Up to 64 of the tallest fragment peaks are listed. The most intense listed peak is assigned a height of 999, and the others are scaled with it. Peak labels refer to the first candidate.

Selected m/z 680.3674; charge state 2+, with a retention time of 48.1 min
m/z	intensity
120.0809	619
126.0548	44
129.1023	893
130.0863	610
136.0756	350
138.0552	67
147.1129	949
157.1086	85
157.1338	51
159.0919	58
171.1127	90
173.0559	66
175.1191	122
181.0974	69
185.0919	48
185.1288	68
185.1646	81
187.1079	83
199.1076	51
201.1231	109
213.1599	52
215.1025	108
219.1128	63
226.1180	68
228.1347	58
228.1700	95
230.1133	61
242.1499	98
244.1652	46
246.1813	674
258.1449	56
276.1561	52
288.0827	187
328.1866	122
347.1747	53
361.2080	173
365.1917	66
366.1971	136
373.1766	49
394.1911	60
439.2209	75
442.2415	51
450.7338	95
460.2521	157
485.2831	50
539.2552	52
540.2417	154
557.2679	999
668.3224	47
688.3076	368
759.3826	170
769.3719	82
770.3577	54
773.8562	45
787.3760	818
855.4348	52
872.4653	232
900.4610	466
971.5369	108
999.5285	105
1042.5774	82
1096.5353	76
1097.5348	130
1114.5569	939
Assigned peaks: y1-H2O at 129.1023, y1-NH3 at 130.0863, y1 at 147.1129, internal PT-CO at 171.1127, internal PT-H2O at 181.0974, internal VI-CO at 185.1646, internal VD-CO at 187.1079, internal PT at 199.1076, internal VI at 213.1599, internal VD at 215.1025, y2-H2O at 228.1700, y2 at 246.1813, internal IVD at 328.1866, y3 at 361.2080, b7++ at 394.1911, b4 at 442.2415, b8++ at 450.7338, b5-H2O at 539.2552, b5-NH3 at 540.2417, b5 at 557.2679, b6 at 688.3076, a7 at 759.3826, b7-H2O at 769.3719, b7-NH3 at 770.3577, b7 at 787.3760, a8 at 872.4653, b8 at 900.4610, a9 at 971.5369, b9 at 999.5285, b10-H2O at 1096.5353, b10-NH3 at 1097.5348, b10 at 1114.5569
Hits:
1. RPTSN[Deamidated]MVIVDVK, very high
Modifications: deamidation on N5 | Theoretical neutral mass: 1358.7228 Da | Error: -1.9 ppm | Share of listed intensity explained: 74% | Cleavages seen: 8 of 11 | Neutral mass: 1358.720 Da

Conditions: Cleavage enzyme: trypsin. Measurements were performed with Q Exactive as the instrument.